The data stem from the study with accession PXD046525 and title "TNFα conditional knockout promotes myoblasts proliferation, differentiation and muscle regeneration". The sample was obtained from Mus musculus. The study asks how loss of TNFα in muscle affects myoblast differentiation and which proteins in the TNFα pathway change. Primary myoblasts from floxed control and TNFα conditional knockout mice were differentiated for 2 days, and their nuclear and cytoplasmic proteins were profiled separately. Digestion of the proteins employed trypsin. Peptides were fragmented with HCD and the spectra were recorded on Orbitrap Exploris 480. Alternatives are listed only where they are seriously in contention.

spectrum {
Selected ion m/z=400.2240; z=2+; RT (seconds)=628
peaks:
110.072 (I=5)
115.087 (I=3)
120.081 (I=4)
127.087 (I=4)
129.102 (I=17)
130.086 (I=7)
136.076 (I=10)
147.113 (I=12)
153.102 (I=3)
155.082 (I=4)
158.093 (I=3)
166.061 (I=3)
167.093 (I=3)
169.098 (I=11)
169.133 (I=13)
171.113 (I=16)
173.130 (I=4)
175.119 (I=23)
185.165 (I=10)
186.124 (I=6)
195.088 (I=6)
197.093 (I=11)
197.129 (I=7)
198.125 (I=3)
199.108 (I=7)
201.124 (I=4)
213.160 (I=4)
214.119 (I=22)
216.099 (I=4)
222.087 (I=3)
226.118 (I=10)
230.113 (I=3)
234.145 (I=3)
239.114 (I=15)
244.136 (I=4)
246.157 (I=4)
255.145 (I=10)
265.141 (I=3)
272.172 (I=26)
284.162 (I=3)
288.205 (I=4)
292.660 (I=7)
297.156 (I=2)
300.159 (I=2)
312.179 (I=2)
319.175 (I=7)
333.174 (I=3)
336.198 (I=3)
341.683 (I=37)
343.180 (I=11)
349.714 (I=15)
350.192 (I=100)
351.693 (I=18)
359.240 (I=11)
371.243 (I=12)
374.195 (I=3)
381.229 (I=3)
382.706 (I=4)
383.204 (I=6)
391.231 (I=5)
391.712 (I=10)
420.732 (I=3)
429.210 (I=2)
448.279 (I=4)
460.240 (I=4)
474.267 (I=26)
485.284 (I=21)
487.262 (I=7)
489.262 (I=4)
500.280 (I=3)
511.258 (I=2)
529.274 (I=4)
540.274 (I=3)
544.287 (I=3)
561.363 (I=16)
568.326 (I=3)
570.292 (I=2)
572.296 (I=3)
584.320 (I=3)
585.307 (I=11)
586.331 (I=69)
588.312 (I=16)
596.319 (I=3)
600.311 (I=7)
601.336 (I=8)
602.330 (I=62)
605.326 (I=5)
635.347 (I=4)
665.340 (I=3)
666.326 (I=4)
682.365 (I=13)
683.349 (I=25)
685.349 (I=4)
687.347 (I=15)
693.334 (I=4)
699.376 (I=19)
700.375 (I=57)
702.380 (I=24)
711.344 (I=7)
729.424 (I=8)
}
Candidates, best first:
#1 VNTNVPR [near certain]
PTMs: none; Monoisotopic mass: 798.4348 Da; Matched intensity: 33%; Source protein: Macrophage migration inhibitory factor (Mif, P34884); Position in protein: 6-12; Neutral mass: 798.433 Da
Peak labels: 158.093 [y1-NH3], 175.119 [y1], 186.124 [a2], 197.093 [b2-NH3], 214.119 [b2], 255.145 [y2-NH3], 272.172 [y2], 297.156 [b3-H2O], 341.683 [y6-H2O++], 371.243 [y3], 391.712 [prec-NH3++], 429.210 [b4], 485.284 [y4], 568.326 [y5-H2O], 586.331 [y5], 682.365 [y6-H2O], 683.349 [y6-NH3], 700.375 [y6]